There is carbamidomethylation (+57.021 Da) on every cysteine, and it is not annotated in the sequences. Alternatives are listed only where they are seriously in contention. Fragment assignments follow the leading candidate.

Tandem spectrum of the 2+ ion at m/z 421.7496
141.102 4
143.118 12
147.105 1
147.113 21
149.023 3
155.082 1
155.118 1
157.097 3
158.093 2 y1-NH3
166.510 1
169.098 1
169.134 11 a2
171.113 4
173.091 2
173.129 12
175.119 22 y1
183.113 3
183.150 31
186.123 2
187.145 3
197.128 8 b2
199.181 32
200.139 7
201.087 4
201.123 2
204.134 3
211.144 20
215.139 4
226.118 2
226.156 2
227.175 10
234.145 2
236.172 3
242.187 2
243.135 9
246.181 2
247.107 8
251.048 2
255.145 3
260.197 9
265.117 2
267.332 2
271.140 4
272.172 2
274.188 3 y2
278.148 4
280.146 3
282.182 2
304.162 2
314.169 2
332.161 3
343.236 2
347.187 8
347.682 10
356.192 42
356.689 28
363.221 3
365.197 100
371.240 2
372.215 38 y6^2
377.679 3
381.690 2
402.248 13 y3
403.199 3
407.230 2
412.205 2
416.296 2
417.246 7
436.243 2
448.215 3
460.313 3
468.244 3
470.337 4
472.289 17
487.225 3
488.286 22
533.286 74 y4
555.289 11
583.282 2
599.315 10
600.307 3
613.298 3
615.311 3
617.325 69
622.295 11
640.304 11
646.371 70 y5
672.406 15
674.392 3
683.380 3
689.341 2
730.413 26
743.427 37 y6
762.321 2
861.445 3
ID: VPLMQVR
Posterior probability: 99%
PTMs: none | Molecular formula: C37H67N11O9S | Precursor mass error: +0.3 ppm | Cleavages seen: 6 of 6 | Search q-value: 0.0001 | Protein match: Alpha-2-macroglobulin (B9G79_16840, A0A1Z3NCB9) | Protein positions: 689-695 | Protein's organism: Bdellovibrio bacteriovorus | Order not shown by the fragments: none

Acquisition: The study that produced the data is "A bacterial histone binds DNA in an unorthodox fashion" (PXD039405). Recorded for this sample: organism: Bdellovibrio bacteriovorus; material: cells; extract: whole cell extract; method: Q Exactive, HCD, 120 min gradient. The proteins had been digested by trypsin. Fragment ions were generated by HCD.